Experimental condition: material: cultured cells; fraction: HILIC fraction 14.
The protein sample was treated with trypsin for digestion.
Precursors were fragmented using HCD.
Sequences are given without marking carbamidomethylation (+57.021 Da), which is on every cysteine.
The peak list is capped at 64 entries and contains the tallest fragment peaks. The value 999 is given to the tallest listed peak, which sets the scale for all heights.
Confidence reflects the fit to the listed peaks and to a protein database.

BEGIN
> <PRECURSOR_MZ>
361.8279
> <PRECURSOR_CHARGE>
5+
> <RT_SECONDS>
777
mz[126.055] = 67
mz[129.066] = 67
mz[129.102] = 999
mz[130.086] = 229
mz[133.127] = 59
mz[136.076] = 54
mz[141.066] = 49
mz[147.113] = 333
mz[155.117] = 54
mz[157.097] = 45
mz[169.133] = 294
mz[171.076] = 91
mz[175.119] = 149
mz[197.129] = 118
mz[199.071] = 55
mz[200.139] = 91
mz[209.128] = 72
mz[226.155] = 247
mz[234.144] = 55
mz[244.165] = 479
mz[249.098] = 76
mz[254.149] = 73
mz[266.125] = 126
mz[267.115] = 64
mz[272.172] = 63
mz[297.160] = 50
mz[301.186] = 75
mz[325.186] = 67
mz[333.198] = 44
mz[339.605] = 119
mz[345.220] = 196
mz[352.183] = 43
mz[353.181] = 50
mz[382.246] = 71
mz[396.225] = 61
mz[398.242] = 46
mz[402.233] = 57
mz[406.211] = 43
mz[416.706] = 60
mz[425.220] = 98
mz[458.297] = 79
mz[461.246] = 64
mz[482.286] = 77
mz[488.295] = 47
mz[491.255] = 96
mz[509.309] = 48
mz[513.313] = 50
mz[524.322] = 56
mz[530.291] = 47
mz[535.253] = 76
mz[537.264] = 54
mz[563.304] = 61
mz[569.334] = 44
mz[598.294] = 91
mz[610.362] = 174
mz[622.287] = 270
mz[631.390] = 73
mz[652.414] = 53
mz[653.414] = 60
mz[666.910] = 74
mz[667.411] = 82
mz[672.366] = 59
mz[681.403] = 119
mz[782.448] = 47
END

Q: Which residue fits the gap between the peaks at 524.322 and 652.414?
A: The residue mass of lysine (K) is 128.095, which matches the gap of 128.092.

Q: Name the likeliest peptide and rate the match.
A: KPVGAAKKPKKAAGGATPK
Match confidence: 99%

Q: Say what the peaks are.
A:
* 129.102 = y(1)-H2O
* 130.086 = y(1)-NH3
* 147.113 = y(1)
* 209.128 = b(2)-NH3
* 226.155 = b(2)
* 244.165 = y(2)
* 254.149 = b(6)-NH3^2+
* 325.186 = int(PVGA)
* 382.246 = b(4)
* 396.225 = int(PVGAA)
* 398.242 = y(4)-H2O
* 513.313 = y(11)^2+
* 524.322 = b(6)
* 530.291 = y(6)
* 652.414 = b(7)
* 672.366 = y(8)
* 782.448 = y(9)-H2O

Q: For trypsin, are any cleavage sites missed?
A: 3; cleavage was missed after K7, K10 and K11.

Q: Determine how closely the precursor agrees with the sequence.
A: The theoretical m/z is 361.8282, which gives an error of -0.9 ppm.